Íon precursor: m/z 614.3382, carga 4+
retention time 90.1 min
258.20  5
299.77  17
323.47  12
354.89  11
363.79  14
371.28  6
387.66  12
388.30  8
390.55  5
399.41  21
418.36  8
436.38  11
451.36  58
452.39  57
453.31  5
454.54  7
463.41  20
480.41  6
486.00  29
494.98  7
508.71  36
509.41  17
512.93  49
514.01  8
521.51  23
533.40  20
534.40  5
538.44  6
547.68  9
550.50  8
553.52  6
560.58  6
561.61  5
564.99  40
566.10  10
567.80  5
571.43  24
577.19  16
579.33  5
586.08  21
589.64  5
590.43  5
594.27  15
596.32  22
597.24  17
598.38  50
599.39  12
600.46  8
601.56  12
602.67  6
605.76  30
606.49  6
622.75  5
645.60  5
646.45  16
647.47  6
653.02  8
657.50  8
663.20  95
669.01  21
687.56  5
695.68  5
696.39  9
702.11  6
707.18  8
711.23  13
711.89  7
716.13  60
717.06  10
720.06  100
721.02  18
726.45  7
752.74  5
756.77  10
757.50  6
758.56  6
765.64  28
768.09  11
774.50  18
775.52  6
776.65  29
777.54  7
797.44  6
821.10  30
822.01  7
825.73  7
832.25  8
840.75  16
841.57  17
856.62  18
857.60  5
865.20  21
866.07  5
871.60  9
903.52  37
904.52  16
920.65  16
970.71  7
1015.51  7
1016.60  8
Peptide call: [+304.2071]-LDLQEINNWVQAQM[+15.9949]K[+304.2071] [near certain, 99%]
Molecular formula: C96[13C]14H178N24[15N]4O32S; Matched intensity: 47%; Cleavages seen: 14 of 14; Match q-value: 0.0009; Protein's organism: Homo sapiens
Identified fragments: y1 (451.36); y2 (598.38); y2^2+ (299.77); y3 (726.45); y3^2+ (363.79); y4 (797.44); y4^2+ (399.41); y5^2+ (463.41); y6^2+ (512.93); y7^2+ (605.76); y8^2+ (663.20); y9^2+ (720.06); y10^2+ (776.65); b1 (418.36); b2 (533.40); b3 (646.45); b4 (774.50); b5 (903.52); b6 (1016.60); b9^2+ (716.13); b10^2+ (765.64); b12^2+ (865.20); b2 13C (534.40); y2 13C (599.39); b3 13C (647.47); b4 13C (775.52); b5 13C (904.52)

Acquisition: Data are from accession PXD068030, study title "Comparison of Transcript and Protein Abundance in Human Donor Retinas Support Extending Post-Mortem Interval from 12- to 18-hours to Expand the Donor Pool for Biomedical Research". The sample comes from Homo sapiens. The digestion used trypsin. The spectra come from Orbitrap Eclipse, and fragmentation was by CID. The fragment scans are low resolution (about ±0.5 m/z).